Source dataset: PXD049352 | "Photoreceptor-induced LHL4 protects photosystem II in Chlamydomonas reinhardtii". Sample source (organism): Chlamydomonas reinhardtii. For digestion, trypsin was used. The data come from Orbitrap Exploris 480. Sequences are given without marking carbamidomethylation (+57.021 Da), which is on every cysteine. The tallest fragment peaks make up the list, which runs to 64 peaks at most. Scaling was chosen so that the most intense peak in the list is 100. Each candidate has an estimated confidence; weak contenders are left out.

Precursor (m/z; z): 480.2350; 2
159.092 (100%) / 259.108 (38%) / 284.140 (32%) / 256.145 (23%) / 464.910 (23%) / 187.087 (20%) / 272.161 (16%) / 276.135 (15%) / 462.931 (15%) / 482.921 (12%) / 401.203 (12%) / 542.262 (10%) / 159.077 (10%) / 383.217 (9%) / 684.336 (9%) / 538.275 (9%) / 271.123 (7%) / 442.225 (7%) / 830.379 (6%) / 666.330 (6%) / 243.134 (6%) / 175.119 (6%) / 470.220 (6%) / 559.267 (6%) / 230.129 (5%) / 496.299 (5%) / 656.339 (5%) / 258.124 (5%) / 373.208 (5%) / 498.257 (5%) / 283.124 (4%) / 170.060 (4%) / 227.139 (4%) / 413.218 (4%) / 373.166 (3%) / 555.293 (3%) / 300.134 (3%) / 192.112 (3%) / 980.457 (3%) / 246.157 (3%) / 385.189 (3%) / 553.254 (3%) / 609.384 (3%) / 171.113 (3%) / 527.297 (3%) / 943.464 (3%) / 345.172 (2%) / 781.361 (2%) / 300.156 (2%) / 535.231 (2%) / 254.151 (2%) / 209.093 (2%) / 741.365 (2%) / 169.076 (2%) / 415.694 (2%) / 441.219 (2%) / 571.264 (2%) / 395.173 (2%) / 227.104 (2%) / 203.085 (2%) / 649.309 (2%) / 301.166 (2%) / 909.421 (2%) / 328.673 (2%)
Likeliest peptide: TGLEPWWA
Confidence in the match: very strong
Elemental formula: C47H62N10O12 | Error: +0.6 ppm | Explained intensity: 39% | From protein: Cytochrome b6-f complex iron-sulfur subunit, chloroplastic (petC, P49728) | Residues: 199-206 | Organism: Chlamydomonas reinhardtii | Order not fixed by the main ion series: T1-G2, W7-A8
Explained peaks: 159.092 is immonium W; 272.161 is b3; 276.135 is y2; 401.203 is b4; 159.077 is b2; 684.336 is b6; 666.330 is b6-H2O; 470.220 is int. PWW; 559.267 is y4; 656.339 is a6; 258.124 is y2-H2O; 373.208 is a4; 498.257 is b5; 300.156 is int. GLE; 254.151 is b3-H2O